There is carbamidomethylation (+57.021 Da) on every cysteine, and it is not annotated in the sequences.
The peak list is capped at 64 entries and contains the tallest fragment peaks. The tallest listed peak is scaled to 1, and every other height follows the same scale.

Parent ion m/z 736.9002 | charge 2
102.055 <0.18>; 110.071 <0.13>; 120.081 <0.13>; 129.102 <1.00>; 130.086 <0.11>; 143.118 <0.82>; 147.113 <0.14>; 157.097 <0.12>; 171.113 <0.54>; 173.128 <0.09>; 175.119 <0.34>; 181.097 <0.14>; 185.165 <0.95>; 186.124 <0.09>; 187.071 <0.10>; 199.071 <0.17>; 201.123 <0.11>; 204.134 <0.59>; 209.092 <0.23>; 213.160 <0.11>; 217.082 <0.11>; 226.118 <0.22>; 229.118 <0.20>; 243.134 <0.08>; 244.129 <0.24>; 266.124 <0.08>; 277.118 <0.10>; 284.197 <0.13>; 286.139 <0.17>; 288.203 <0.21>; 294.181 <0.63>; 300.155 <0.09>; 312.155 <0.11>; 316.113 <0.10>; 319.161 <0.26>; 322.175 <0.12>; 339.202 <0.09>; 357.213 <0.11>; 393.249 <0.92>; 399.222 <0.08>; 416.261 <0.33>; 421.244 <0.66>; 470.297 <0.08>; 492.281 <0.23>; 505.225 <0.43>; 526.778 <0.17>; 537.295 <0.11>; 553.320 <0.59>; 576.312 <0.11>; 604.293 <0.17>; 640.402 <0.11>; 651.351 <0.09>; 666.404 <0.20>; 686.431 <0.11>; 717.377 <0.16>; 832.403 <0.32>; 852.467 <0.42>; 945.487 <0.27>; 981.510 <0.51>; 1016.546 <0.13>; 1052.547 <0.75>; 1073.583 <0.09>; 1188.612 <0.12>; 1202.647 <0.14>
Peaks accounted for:
102.055 immonium E
110.071 immonium H
175.119 y1
181.097 a2
209.092 b2
288.203 y2
294.181 a3
300.155 int. VAE
316.113 int. AED
322.175 b3
393.249 a4
416.261 y3
421.244 b4
492.281 b5
526.778 y9²⁺
553.320 y4
576.312 y10²⁺
604.293 b6-NH3
666.404 y5
852.467 y7
981.510 y8
1052.547 y9
Candidate sequences:
* [Gln->pyro-Glu]-QPLVAEDAIHQIR: secure
PTMs: cyclisation to pyroglutamate on the N-terminus
Backbone bonds with an ion: 10 of 12
Organism: Aliivibrio salmonicida
Order taken from the database: Q1-P2, D7-A8
Looks chimeric with: GILDKIDLVGEDGK [z=2] - y1 147.113, b2 171.113, y2 204.134, b3 284.197, y3 319.161, b4 399.222, y5 505.225, b6 640.402, y7 717.377, y8 832.403, y9 945.487, y10 1073.583, y11 1188.612

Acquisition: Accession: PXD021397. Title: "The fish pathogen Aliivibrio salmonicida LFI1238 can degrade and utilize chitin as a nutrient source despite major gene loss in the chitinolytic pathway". The specimen is from Aliivibrio salmonicida LFI1238. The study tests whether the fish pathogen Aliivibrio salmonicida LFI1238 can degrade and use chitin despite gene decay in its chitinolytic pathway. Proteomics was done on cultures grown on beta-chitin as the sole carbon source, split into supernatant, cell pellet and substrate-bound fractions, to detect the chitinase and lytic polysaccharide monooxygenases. Conditions of this sample: strain: LFI1238; medium: minimal medium with 1% beta-chitin as sole carbon source; time: mid-exponential phase. Digested with trypsin. Peptides were fragmented with HCD and the spectra were recorded on Q Exactive.